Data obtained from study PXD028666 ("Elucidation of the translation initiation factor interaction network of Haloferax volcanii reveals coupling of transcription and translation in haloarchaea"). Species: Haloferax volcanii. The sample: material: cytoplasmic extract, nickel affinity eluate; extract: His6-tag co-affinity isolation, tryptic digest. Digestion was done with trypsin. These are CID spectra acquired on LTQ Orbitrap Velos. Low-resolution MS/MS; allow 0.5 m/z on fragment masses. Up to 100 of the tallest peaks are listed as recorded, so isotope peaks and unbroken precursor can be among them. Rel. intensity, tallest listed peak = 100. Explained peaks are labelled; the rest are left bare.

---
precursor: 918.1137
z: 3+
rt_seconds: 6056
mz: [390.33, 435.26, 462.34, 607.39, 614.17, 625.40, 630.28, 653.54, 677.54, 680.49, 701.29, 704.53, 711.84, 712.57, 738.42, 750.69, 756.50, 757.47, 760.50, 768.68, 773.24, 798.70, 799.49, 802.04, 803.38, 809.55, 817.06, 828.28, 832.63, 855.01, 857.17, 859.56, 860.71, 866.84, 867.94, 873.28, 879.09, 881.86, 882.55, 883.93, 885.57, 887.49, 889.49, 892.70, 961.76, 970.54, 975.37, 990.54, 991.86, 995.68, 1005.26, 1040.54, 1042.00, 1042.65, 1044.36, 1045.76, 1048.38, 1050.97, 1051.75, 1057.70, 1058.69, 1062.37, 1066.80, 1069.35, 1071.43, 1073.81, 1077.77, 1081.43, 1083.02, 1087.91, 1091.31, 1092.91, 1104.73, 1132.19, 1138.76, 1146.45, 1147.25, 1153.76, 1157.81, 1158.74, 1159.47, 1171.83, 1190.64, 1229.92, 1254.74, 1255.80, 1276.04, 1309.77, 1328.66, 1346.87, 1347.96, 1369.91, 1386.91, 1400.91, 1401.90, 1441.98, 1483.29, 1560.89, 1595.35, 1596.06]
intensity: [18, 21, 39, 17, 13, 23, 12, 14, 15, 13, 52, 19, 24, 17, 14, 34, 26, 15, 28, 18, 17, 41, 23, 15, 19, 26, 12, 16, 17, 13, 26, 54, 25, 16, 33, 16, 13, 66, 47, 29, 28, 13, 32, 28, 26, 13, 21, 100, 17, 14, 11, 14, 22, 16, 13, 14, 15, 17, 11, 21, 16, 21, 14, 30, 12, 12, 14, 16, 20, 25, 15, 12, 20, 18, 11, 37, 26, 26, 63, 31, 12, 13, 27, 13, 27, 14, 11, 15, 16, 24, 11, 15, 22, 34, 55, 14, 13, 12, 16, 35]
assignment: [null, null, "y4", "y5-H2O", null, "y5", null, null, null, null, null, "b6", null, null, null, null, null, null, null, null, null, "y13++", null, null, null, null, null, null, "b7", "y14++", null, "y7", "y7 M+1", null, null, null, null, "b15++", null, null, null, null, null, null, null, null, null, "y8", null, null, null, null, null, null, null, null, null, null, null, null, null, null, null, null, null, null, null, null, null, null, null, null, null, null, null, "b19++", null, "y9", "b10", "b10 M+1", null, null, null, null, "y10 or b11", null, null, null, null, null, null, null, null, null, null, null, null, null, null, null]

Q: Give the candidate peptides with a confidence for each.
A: YIEGKLKPDIPEDTYMSFYPMSK (confidence 0.99)

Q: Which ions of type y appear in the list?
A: y4, y5, y7, y8, y9, y13 and y14.

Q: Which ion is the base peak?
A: m/z: 990.54 | Ion: y8 | Description: the last 8 residues (MSFYPMSK), charge 1+

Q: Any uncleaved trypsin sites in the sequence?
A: Missed after K5; count 1.

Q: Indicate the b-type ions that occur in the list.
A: b6, b7, b10, b15 and b19.